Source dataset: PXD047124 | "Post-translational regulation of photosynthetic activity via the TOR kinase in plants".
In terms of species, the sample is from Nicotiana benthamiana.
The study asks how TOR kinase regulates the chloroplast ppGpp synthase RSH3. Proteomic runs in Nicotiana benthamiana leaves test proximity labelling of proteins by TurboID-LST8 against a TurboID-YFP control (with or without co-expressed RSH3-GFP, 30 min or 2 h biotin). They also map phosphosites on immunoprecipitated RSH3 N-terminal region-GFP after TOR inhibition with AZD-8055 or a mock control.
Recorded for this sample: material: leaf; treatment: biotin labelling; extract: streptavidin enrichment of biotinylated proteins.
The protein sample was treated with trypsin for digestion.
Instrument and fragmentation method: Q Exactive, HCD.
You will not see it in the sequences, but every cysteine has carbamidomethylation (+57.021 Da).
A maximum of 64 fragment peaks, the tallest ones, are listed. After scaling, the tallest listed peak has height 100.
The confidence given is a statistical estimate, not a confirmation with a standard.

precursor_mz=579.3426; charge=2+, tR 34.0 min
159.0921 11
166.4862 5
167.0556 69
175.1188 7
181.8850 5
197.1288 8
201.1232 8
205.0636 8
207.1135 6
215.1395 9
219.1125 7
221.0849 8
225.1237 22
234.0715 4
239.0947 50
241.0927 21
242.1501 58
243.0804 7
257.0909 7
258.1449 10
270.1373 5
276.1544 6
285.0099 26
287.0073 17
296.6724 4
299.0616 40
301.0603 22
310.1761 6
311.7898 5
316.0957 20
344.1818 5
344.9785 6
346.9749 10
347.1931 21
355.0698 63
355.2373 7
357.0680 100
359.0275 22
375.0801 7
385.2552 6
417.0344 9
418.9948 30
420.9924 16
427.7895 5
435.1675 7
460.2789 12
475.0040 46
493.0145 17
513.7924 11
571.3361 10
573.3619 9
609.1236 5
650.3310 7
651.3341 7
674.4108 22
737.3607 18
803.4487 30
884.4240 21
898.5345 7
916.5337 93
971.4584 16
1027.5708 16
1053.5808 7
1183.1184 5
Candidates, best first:
1. LQLETLLAEK: high
Elemental formula: C52H92N12O17 | Precursor mass error: +0.3 ppm | Explained intensity: 29% | Bond coverage: 7 of 9 | Measured neutral mass: 1156.671 Da
Annotation: y8 916.5337 | b2 242.1501 | y7 803.4487 | y6 674.4108 | b2-NH3 225.1237 | y3 347.1931 | y9-NH3 1027.5708 | y4 460.2789 | y9-H2O++ 513.7924 | y2-H2O 258.1449 | y5 573.3619 | b3 355.2373 | y8-H2O 898.5345 | y2 276.1544 | int(LET) 344.1818